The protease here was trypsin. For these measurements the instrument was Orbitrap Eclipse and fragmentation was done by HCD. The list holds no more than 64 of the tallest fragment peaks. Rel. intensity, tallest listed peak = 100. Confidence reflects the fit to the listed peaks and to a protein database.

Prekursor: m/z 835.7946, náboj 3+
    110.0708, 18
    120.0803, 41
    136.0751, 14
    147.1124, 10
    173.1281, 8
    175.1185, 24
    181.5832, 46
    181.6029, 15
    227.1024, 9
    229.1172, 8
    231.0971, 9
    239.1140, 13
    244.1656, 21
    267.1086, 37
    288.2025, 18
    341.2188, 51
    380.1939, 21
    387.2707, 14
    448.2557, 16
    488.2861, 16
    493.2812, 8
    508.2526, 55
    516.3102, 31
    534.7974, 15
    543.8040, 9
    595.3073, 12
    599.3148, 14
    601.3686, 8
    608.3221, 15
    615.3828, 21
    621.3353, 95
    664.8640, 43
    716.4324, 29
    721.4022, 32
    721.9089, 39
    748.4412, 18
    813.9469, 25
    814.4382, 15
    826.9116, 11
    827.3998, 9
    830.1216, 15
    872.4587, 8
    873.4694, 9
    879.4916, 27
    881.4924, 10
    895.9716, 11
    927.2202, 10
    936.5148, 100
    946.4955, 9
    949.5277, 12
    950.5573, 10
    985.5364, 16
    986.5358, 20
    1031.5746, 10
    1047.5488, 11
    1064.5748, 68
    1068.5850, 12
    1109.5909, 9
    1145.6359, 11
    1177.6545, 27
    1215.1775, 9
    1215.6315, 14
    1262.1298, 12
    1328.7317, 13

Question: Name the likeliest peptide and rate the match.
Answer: [Acetyl]-SHIQIPPGLTELLQGYTVEVLR [confident, 99%]

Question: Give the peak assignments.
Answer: 110.07 (immonium H); 136.08 (immonium Y); 175.12 (y1); 229.12 (VE internal); 231.10 (TE internal); 239.11 (a2); 267.11 (b2); 288.20 (y2); 380.19 (b3); 387.27 (y3); 493.28 (b9++); 508.25 (b4); 516.31 (y4); 534.80 (b10-H2O++); 543.80 (b10++); 595.31 (PPGLTE internal); 599.31 (b11-H2O++); 608.32 (b11++); 615.38 (y5); 621.34 (b5); 664.86 (b12++); 716.43 (y6); 721.40 (b13++); 721.91 (b13++ 13C); 813.95 (b15++); 830.12 (precursor-NH3+++); 872.46 (b8); 879.49 (y7); 936.51 (y8); 985.54 (b9); 986.54 (b18-H2O++); 1047.55 (y9-NH3); 1064.57 (y9); 1068.59 (b10-H2O); 1109.59 (b20++); 1177.65 (y10); 1215.63 (b11); 1328.73 (b12)

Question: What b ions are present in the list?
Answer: b2, b3, b4, b5, b8, b9, b10, b11, b12, b13, b15 and b20.

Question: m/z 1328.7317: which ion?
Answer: Ion b12 is the peak at m/z 1328.7317: the first 12 residues (SHIQIPPGLTEL), charge 1+.